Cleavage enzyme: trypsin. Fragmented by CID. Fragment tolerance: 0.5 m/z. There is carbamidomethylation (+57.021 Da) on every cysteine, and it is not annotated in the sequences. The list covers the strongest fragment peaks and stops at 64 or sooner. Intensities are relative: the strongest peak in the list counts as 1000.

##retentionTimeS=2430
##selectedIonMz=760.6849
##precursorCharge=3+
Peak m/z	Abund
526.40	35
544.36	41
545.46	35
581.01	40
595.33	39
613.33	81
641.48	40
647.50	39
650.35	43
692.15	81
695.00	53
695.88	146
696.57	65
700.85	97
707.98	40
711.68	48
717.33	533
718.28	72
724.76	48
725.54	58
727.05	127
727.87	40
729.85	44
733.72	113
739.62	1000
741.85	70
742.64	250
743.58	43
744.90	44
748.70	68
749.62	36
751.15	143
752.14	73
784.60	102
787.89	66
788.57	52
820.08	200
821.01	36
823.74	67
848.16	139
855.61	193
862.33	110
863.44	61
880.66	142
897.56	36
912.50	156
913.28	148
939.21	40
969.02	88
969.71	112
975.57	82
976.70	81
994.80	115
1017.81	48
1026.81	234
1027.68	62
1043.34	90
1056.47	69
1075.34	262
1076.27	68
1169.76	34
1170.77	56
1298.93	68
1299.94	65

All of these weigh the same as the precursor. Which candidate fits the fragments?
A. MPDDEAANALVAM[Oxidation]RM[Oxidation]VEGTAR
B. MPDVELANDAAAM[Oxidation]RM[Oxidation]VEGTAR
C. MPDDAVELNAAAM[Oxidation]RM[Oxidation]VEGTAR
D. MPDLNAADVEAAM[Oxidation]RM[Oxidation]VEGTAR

Best fit: D

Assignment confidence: near certain
Fragment assignments:
y20^3+	717.33
y13^2+	727.05
b14^2+	751.15
y14^2+	784.60
y15^2+	820.08
y16^2+	855.61
y17^2+	912.50
y18^2+	969.02
y19^2+	1026.81
b10	1056.47
y20^2+	1075.34